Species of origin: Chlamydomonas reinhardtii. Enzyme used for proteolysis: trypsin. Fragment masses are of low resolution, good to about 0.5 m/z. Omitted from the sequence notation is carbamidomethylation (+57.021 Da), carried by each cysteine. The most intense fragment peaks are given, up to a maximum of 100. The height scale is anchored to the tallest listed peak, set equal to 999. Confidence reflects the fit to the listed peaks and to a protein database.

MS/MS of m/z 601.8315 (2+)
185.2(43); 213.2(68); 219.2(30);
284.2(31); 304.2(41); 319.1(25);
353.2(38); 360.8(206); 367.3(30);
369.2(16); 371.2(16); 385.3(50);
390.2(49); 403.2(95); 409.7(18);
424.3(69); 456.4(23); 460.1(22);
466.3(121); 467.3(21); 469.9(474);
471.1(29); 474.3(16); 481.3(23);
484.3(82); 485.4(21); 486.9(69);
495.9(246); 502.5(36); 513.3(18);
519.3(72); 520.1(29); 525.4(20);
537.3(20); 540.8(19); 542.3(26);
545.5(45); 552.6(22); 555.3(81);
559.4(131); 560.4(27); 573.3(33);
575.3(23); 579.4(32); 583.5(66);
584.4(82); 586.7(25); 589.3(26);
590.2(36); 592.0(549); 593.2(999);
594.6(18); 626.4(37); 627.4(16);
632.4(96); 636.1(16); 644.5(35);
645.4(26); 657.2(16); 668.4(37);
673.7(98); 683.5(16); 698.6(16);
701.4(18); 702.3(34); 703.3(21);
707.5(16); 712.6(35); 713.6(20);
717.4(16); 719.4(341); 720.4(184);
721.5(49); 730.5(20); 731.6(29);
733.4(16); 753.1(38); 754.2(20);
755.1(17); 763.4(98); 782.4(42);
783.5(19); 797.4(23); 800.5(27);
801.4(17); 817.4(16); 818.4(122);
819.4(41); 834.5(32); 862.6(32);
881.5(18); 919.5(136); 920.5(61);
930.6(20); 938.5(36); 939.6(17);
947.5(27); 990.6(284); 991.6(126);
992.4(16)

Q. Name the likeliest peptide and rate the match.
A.
1. LVATVCGVVER 99%

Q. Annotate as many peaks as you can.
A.
593.2,precursor-H2O++
719.4,y6
990.6,y9
495.9,y9++
720.4,y6 isotope
919.5,y8
559.4,y5
991.6,y9 isotope
818.4,y7
466.3,b5-H2O
403.2,y3
484.3,b5 or y4-H2O
213.2,b2
920.5,y8 isotope
185.2,a2
782.4,b8-H2O
304.2,y2
819.4,y7 isotope
626.4,b6-H2O
502.5,y4
644.5,b6
284.2,b3
367.3,b4-H2O
560.4,y5 isotope
456.4,a5
467.3,b5-H2O isotope
783.5,b8-H2O isotope
627.4,b6-H2O isotope

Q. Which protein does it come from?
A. S1 motif domain-containing protein (CHLRE_12g496450v5, A0A2K3D3J5), residues 66 to 76.

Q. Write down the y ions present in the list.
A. y2, y3, y4, y5, y6, y7, y8 and y9.

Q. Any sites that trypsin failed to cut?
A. No site was missed.